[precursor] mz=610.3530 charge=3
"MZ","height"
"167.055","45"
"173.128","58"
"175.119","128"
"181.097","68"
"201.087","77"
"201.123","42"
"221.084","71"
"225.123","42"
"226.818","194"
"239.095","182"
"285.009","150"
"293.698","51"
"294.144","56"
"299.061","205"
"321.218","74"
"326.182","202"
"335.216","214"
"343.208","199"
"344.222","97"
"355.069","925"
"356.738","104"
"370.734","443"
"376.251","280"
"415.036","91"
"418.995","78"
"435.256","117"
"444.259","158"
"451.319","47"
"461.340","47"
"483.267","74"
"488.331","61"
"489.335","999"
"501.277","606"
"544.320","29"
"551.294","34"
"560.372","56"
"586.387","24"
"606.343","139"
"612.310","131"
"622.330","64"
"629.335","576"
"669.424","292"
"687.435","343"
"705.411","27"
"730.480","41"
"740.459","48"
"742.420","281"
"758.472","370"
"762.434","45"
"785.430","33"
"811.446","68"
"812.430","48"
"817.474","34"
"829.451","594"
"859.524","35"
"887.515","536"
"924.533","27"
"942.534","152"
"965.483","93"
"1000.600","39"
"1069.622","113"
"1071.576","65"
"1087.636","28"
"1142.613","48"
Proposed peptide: [TMTpro]-ALPTAELSLQGTPAR
Assignment confidence: almost certain
Alternative assignments: -
Formula: C74[13C]7H138N20[15N]2O25; Error: -0.4 ppm; Share of listed intensity explained: 64%; Cleavages seen: 13 of 14; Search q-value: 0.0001; Source protein: Probable acyl-CoA dehydrogenase (Bd2924, Q6MJ59); Protein positions: 265-279; Residues the ladder does not order: P13-A14
Peak assignments: 175.119 y1 | 343.208 y3 | 444.259 y4 | 501.277 y5 | 629.335 y6 | 742.420 y7 | 829.451 y8 | 942.534 y9 | 1071.576 y10 | 1142.613 y11 | 622.330 y12 2+ | 376.251 b1 | 489.335 b2 | 586.387 b3 | 687.435 b4 | 758.472 b5 | 887.515 b6 | 1000.600 b7 | 1087.636 b8 | 326.182 y3-NH3 | 483.267 y5-H2O | 612.310 y6-NH3 | 811.446 y8-H2O | 812.430 y8-NH3 | 924.533 y9-H2O | 669.424 b4-H2O | 740.459 b5-H2O | 1069.622 b8-H2O | 461.340 a2 | 730.480 a5 | 859.524 a6 | 173.128 internal LS-CO | 201.087 internal AE | 201.123 internal LS

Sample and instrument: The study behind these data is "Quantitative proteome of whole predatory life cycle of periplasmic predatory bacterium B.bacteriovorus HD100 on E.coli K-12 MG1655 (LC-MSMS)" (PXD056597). Source organism: Bdellovibrio bacteriovorus HD100. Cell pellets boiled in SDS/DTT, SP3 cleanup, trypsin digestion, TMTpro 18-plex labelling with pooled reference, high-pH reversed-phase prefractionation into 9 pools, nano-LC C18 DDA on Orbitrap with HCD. Sample details: strain: HD100 and K-12 MG1655; material: cell pellet; genotype: wild type; medium: Ca/HEPES buffer. Protein digestion was performed with trypsin. The experiment used Orbitrap Fusion Lumos as its mass spectrometer.